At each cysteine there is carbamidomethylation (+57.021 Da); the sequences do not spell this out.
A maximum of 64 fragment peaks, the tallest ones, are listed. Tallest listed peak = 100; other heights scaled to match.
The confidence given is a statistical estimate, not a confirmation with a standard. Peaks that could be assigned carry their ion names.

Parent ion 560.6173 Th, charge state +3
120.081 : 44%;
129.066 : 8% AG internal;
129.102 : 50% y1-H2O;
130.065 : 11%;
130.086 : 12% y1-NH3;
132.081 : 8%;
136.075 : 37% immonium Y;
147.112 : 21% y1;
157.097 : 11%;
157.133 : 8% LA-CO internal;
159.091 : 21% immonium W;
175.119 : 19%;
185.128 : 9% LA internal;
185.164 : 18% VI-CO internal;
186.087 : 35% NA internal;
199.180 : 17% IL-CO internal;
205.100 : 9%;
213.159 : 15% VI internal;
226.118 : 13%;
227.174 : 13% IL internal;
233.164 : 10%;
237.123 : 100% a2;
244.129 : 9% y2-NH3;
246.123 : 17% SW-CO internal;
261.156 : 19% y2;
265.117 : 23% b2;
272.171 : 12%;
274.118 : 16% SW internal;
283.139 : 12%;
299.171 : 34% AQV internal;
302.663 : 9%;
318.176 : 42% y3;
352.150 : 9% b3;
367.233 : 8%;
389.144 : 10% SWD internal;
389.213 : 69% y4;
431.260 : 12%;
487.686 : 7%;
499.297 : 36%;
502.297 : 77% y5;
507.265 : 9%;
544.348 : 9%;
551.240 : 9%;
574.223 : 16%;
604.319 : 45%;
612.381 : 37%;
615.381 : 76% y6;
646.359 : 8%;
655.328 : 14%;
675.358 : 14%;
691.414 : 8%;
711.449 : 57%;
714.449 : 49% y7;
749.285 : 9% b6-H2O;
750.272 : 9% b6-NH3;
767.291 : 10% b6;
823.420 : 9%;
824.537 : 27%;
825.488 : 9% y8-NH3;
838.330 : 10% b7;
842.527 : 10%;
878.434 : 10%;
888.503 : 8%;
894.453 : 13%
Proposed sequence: TYSWDNAQVILAGNK (confidence 99%)
Molecular formula: C75H114N20O24 | Monoisotopic mass: 1678.8315 Da | Mass error: -0.8 ppm | Explained intensity: 62% | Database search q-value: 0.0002 | Source protein: Ras-related protein Rab-3C (Rab3c, P62823) | Protein positions: 130-144 | Protein's organism: Mus musculus | Measured neutral mass: 1678.830 Da

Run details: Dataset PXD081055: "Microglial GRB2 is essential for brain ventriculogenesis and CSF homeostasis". Organism of origin: Mus musculus. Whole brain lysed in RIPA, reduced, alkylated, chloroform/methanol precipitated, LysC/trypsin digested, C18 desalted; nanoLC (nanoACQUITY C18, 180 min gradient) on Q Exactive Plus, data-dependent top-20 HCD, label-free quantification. Peptides were produced with trypsin as the protease. Instrument used: Q Exactive Plus. Fragmentation used: HCD.